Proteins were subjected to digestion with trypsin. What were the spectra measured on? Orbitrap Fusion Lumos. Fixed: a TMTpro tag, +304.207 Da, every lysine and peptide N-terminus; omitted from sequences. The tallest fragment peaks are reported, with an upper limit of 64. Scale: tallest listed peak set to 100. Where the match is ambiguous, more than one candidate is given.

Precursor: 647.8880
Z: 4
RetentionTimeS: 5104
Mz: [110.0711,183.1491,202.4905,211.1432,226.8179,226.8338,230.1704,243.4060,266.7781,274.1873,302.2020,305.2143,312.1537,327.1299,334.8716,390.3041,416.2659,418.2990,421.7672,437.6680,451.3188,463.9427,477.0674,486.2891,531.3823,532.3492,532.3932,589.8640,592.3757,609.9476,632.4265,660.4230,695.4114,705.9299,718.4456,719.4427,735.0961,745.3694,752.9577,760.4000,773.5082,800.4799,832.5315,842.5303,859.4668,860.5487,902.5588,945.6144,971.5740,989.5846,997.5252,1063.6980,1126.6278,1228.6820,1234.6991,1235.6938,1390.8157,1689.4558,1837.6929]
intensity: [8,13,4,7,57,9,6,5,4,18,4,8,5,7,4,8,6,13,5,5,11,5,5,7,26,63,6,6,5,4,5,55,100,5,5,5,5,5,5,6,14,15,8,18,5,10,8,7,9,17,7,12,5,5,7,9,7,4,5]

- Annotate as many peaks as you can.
  451.3188 -> y1, 1063.6980 -> y6, 532.3492 -> y6++, 589.8640 -> y7++, 695.4114 -> y9++, 463.9427 -> y9+++, 800.4799 -> y11++, 418.2990 -> b1, 531.3823 -> b2, 660.4230 -> b3, 773.5082 -> b4, 860.5487 -> b5, 989.5846 -> b6, 842.5303 -> b5-H2O, 971.5740 -> b6-H2O, 390.3041 -> a1, 632.4265 -> a3, 183.1491 -> int. PI-CO, 211.1432 -> int. PI, 327.1299 -> int. PND, 305.2143 -> intact tag

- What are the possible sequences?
  1. IIELSEPIPNDPIVFRK - almost certain